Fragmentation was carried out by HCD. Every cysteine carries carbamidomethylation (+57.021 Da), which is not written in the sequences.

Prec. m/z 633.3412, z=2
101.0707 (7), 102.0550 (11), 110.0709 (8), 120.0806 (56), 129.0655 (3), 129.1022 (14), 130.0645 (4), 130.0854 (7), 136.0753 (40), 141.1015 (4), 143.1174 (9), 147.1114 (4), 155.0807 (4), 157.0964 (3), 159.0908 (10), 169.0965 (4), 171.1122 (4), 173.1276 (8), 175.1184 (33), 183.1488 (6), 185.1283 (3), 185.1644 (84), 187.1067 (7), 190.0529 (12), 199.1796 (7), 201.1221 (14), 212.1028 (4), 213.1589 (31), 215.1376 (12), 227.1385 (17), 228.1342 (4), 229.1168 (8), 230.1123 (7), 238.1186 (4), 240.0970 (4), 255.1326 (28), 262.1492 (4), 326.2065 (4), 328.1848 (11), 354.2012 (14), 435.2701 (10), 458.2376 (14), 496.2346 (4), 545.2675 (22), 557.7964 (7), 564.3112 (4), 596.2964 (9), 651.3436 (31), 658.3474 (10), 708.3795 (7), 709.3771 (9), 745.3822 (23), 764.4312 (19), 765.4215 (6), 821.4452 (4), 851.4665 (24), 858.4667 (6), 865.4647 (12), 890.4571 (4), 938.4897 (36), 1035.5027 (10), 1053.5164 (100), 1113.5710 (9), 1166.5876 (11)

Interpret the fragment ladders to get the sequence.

Given a precursor m/z of 633.3412 and a charge of 2+, the neutral mass equals 1264.668 Da.

The y ladder begins at 19.018 (water plus a proton) and is read from the C-terminus:
y1 175.1184: +156.1006 = R
y3 435.2701: +260.1517 = maybe F + L/I; order not shown
y4 564.3112: +129.0411 = E
y5 651.3436: +87.0324 = S
y6 764.4312: +113.0876 = L/I
y7 851.4665: +87.0353 = S
y8 938.4897: +87.0232 = S
y9 1053.5164: +115.0267 = D
Step from the final y ion to the whole peptide (MH+): 212.16 = maybe L/I + V; order not shown

b ladder, starting at 1.007 for a proton, read from the N-terminus:
b2 213.1589: +212.1516 = maybe L/I + V; order not shown
b3 328.1848: +115.0259 = D

What the steps support is <gap 212.1516>DSSLSE<gap 260.1517>R; they leave the rest open. Each L may be isoleucine.

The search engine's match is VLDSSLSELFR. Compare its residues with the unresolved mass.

Gap 212.1516 -> VL (212.152)
Gap 260.1517 -> LF (260.152)
Calculated mass 1264.666 Da; observed 1264.668 Da.

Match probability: 99%
Marked peaks:
1053.5164 → y(9)
185.1644 → a(2)
120.0806 → immonium F
938.4897 → y(8)
175.1184 → y(1)
213.1589 → b(2)
651.3436 → y(5)
851.4665 → y(7)
764.4312 → y(6)
201.1221 → internal-SL
102.0550 → immonium E
328.1848 → b(3)
435.2701 → y(3)
1035.5027 → y(9)-H2O
229.1168 → internal-LD
173.1276 → internal-SL-CO
564.3112 → y(4)